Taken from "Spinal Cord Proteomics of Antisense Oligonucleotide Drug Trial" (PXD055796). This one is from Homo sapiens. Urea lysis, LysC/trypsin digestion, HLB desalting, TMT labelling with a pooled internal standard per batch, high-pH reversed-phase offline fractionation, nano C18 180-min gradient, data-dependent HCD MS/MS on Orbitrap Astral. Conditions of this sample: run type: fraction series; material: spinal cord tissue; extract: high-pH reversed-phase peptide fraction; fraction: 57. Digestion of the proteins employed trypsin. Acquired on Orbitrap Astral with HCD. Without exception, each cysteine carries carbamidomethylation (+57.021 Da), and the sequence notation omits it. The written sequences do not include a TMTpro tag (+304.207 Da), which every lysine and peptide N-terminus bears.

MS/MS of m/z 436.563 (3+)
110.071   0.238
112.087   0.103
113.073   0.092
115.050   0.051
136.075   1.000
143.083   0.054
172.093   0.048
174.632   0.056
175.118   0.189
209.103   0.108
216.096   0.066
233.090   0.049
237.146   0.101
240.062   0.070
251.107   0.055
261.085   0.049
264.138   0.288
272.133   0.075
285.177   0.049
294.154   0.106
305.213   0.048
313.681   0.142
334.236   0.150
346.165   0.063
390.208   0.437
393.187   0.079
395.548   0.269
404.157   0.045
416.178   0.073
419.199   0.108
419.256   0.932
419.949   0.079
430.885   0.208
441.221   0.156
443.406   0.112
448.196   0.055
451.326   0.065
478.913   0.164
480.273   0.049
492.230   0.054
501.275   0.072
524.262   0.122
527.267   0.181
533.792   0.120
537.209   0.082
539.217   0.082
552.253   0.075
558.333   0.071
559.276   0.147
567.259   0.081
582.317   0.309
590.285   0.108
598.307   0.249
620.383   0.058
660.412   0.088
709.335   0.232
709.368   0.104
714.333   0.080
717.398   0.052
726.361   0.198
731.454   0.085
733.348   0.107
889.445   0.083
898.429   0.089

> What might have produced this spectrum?
1. NYQAHQSR [0.99]

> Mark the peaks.
| m/z | ion |
|---|---|
| 136.08 | imm(Y) |
| 419.26 | b(1) |
| 390.21 | y(3) |
| 582.32 | b(2) |
| 264.14 | y(4)(2+) |
| 598.31 | y(5) |
| 110.07 | imm(H) |
| 709.34 | y(6)-17 |
| 430.89 | prec-17(3+) |
| 726.36 | y(6) |
| 175.12 | y(1) |
| 527.27 | y(4) |
| 209.10 | internal AH |
| 112.09 | imm(R-17) |
| 216.10 | internal QS |
| 305.21 | tag ion |